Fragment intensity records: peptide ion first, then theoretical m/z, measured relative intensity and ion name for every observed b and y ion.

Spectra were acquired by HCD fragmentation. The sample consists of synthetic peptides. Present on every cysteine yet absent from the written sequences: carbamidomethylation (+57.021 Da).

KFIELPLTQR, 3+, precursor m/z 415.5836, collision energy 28
175.119 9 y1
202.616 3 y3^2+
259.652 2 b4^2+
276.171 2 b2
303.178 11 y2
307.685 85 y5^2+
364.721 2 b6^2+
389.255 11 b3
404.225 100 y3
517.309 55 y4
518.297 63 b4
614.362 81 y5
631.381 79 b5
727.446 1 y6
728.434 4 b6
841.518 2 b7

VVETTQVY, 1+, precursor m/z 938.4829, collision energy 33
182.081 39 y1
199.144 100 b2
281.150 15 y2
328.187 67 b3
409.208 6 y3
429.234 44 b4
530.282 18 b5
658.341 49 b6
757.409 14 b7

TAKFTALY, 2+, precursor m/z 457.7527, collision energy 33
173.092 15 b2
182.081 100 y1
295.165 13 y2
301.187 5 b3
448.255 22 b4
549.303 6 b5
620.340 48 b6
733.424 12 b7

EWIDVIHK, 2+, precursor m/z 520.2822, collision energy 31
147.113 16 y1
284.172 57 y2
306.179 2 y5^2+
316.129 17 b2
362.721 19 y6^2+
397.256 24 y3
455.761 4 y7^2+
496.324 29 y4
611.351 100 y5
724.435 73 y6
910.515 3 y7

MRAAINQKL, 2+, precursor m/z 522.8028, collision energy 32
132.102 3 y1
260.197 31 y2
288.149 8 b2
329.179 9 b6^2+
359.186 4 b3
388.255 3 y3
393.208 4 b7^2+
430.223 28 b4
457.255 5 b8^2+
502.298 5 y4
543.307 60 b5
657.350 86 b6
785.409 100 b7
913.504 6 b8

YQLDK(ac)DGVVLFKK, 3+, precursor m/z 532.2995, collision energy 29
147.113 6 y1
275.208 10 y2
292.129 33 b2
317.718 10 y5^2+
367.252 1 y6^2+
395.763 6 y7^2+
403.190 4 b6^2+
405.213 3 b3
422.276 17 y3
431.701 4 b7^2+
453.276 2 y8^2+
520.240 3 b4
535.360 27 y4
538.329 21 y9^2+
595.843 26 y10^2+
634.429 41 y5
652.385 100 y11^2+
690.346 2 b5
716.414 13 y12^2+
733.497 4 y6
790.519 14 y7
805.373 2 b6
862.394 10 b7
905.545 13 y8
961.463 5 b8
1060.531 2 b9
1075.651 3 y9
1190.678 4 y10